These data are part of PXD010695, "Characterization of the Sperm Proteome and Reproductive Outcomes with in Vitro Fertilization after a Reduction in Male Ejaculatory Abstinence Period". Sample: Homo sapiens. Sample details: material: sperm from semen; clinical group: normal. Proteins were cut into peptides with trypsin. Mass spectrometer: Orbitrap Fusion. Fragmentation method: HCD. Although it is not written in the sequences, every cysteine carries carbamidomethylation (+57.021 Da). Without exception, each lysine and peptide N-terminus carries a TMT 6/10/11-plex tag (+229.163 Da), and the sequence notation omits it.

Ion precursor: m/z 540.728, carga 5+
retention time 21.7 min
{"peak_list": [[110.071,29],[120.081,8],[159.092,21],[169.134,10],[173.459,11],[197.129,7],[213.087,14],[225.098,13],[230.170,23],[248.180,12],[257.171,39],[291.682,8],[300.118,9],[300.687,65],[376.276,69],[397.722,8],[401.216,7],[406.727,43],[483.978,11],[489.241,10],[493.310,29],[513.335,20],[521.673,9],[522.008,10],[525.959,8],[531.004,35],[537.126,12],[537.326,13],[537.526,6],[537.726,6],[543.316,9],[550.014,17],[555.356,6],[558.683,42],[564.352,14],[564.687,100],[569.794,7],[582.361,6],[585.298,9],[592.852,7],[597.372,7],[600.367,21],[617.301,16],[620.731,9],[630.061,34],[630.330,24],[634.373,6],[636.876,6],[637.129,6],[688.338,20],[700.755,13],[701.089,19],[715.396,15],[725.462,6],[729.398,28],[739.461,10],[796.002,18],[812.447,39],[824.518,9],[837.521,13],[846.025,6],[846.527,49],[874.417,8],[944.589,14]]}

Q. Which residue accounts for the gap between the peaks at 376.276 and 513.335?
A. The gap equals 137.059 and corresponds to histidine (H), which has a residue mass of 137.059.

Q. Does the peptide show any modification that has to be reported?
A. No, none to report.

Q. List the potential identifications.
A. YKKPSWLTPVPDSHK
Certainty: firm
Other possibilities: n/a

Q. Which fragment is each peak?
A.
110.071 → imm(H)
159.092 → imm(W)
169.134 → internal-PV-CO
197.129 → internal-PV
213.087 → internal-PD
225.098 → internal-SH
230.170 → cleaved tag
257.171 → y2²⁺
291.682 → y3-H2O²⁺
300.118 → internal-PDS
300.687 → y3²⁺
376.276 → y1
397.722 → y5-H2O²⁺
401.216 → internal-WLT
406.727 → y5²⁺
493.310 → b6³⁺
513.335 → y2
531.004 → b7³⁺
537.126 → precursor-H2O⁵⁺
537.326 → precursor-NH3⁵⁺
537.526 → precursor-NH3⁵⁺ isotope
537.726 → precursor-NH3⁵⁺ 2nd isotope
564.687 → b8³⁺
582.361 → y3-H2O
600.367 → y3
630.061 → b10³⁺
700.755 → b12³⁺
701.089 → b12³⁺ isotope
715.396 → y4
739.461 → b6²⁺
796.002 → b7²⁺
812.447 → y5
837.521 → b8-H2O²⁺
846.527 → b8²⁺
944.589 → b10²⁺

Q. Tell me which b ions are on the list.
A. b6, b7, b8, b10 and b12.

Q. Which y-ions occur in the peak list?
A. y1, y2, y3, y4 and y5.

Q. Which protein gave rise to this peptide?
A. Proteasome activator complex subunit 4 (PSME4, Q14997), residues 373 to 387.